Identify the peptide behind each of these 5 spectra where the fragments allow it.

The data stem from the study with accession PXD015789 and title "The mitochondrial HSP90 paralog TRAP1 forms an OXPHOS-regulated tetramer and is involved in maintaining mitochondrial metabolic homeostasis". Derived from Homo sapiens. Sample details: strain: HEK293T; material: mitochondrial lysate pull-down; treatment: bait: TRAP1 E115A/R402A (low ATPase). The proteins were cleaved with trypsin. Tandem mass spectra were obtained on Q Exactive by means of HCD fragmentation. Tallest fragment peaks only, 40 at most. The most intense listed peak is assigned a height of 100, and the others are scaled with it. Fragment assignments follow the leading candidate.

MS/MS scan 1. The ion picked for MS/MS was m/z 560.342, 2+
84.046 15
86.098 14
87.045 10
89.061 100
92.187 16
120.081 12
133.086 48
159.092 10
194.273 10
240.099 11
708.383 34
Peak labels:
imm. E-H2O: 84.05
imm. L/I: 86.10
imm. F: 120.08
y6: 708.38
Proposed sequence: AKVLETFLAK
Certainty: toss-up
Other possibilities: none close
Observed mass: 1118.669 Da

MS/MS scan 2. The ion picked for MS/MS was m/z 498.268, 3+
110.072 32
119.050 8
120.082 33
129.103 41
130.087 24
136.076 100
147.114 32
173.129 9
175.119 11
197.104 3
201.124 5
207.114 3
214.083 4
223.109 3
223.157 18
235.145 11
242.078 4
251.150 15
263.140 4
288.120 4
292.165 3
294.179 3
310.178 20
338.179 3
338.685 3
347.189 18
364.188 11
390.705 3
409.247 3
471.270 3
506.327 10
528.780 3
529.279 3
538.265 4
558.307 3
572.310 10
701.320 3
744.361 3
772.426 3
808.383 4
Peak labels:
y1-H2O: 129.10
y1-NH3: 130.09
imm. Y: 136.08
y1: 147.11
internal SI-CO: 173.13
b2-NH3: 197.10
internal SI: 201.12
internal YV-CO: 235.15
internal YV: 263.14
y2-H2O: 292.17
y2: 310.18
internal YSI: 364.19
y3: 409.25
b4: 471.27
b5: 558.31
y4: 572.31
y6: 772.43
Proposed sequence: GRKESYSIYVYK
Certainty: near certain
Other possibilities: none close
PTMs: none | Molecular formula: C69H105N17O20 | Share of listed intensity explained: 60% | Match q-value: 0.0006 | From protein: Histone H2B type 3-B (H2BC26, Q8N257) | Observed mass: 1491.782 Da

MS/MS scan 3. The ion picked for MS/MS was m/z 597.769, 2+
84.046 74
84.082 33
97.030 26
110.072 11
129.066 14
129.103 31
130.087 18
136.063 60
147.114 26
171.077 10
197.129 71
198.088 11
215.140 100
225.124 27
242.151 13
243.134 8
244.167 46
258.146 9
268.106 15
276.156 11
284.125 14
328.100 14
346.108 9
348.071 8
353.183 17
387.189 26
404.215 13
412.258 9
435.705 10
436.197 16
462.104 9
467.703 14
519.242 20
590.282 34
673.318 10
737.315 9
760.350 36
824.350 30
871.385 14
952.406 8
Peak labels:
imm. E-H2O: 84.05
imm. K-NH3: 84.08
y1-H2O: 129.10
y1-NH3: 130.09
y1: 147.11
a2: 215.14
b2-H2O: 225.12
b2: 243.13
y2-H2O: 258.15
y2: 276.16
b3-H2O: 353.18
y3-NH3: 387.19
y3: 404.22
y8-H2O²⁺: 467.70
y4: 519.24
y5: 590.28
y6-CH4SO: 673.32
y6: 737.32
y7-CH4SO: 760.35
y7: 824.35
y8: 952.41
Proposed sequence: ELQSM[Oxidation]ADQEK
Certainty: near certain
Other possibilities: none close
PTMs: oxidation on M5 | Molecular formula: C47H79N13O21S | Share of listed intensity explained: 59% | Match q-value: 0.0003 | From protein: Pyrroline-5-carboxylate reductase 2 (PYCR2, Q96C36) | Observed mass: 1193.523 Da

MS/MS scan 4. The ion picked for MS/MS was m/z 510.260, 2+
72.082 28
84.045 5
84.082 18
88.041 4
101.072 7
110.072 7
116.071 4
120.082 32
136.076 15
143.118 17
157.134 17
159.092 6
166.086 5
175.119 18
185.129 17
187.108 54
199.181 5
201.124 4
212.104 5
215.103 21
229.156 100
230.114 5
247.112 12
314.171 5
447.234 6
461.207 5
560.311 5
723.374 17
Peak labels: no assignments
Proposed sequence: no confident match
Observed mass: 1018.505 Da

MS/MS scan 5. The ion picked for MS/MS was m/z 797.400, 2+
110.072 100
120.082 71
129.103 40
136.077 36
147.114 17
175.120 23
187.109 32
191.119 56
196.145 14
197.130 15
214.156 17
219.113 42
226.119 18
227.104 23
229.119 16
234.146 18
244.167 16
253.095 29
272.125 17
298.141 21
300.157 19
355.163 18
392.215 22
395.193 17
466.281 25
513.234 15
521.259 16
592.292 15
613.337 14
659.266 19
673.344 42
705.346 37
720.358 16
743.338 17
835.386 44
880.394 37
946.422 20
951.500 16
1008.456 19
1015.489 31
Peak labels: no assignments
Proposed sequence: unassigned
Observed mass: 1592.785 Da